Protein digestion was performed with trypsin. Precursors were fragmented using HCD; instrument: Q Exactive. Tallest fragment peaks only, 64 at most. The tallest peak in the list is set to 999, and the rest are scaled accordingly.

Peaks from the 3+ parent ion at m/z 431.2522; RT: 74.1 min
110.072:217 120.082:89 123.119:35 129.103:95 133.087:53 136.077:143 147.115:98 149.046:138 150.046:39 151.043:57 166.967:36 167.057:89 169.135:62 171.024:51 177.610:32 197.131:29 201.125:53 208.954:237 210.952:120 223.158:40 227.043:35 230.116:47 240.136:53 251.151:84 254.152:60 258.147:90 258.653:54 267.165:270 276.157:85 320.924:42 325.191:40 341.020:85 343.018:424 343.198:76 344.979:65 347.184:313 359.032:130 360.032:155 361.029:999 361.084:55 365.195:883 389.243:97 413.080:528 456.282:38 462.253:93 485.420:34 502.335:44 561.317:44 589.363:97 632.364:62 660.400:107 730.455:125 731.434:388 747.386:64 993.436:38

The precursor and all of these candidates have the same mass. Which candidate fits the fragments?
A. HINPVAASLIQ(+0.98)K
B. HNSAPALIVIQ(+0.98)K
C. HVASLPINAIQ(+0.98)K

HINPVAASLIQ(+0.98)K, candidate A. Counting the matched b and y ions gives 10 for A, 3 for B and 3 for C.

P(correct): 0.99
Matched peaks: 110.072 -> H immonium, 129.103 -> y(1)-H2O, 147.115 -> y(1), 223.158 -> a(2), 230.116 -> internal-AAS, 251.151 -> b(2), 258.147 -> y(2)-H2O, 276.157 -> y(2), 325.191 -> internal-INP, 343.198 -> b(7)-H2O++, 347.184 -> b(3)-H2O, 365.195 -> b(3), 389.243 -> y(3), 462.253 -> b(4), 502.335 -> y(4), 561.317 -> b(5), 589.363 -> y(5), 632.364 -> b(6), 660.400 -> y(6), 731.434 -> y(7)